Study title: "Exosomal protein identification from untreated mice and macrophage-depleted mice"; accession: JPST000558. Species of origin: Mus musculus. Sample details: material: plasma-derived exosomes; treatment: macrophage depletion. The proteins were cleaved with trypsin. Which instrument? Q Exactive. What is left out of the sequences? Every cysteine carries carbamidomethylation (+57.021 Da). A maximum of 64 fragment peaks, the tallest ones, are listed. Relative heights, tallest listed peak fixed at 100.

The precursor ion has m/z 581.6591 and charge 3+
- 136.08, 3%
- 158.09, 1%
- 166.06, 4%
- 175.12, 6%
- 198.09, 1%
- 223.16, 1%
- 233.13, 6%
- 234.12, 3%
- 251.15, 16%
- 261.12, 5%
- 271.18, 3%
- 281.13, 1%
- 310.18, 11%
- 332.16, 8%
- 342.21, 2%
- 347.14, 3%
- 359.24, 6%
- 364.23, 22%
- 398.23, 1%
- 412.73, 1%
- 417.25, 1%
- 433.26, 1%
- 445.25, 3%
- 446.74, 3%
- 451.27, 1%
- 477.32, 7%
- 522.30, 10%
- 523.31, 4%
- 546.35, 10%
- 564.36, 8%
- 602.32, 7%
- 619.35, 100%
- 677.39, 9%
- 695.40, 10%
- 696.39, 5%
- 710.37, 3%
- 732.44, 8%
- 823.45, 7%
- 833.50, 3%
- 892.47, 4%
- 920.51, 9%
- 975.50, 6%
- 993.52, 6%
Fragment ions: 175.12 (y_1), 359.24 (y_3), 522.30 (y_4), 619.35 (y_5), 310.18 (y_5++), 732.44 (y_6), 833.50 (y_7), 417.25 (y_7++), 920.51 (y_8), 251.15 (b_2), 364.23 (b_3), 477.32 (b_4), 695.40 (b_6), 823.45 (b_7), 158.09 (y_1-NH3), 271.18 (y_2-NH3), 342.21 (y_3-NH3), 602.32 (y_5-NH3), 546.35 (b_5-H2O), 677.39 (b_6-H2O), 892.47 (b_8-H2O), 446.74 (b_8-H2O++), 993.52 (b_9-H2O), 223.16 (a_2), 233.13 (int. PY-CO), 261.12 (int. PY), 332.16 (int. PYA), 347.14 (int. SMQ), 445.25 (int. LISM), 451.27 (int. HLIS), 136.08 (imm(Y))
Call: IHLISMQSTIPYALR
Assignment confidence: confident
Modifications: none
Elemental formula: C79H131N21O21S
Precursor mass error: +0.3 ppm
Intensity explained: 89%
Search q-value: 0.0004
Taxon: Mus musculus
Observed mass: 1741.955 Da
Residues whose order the peaks leave open: I1-H2, S5-M6, A13-L14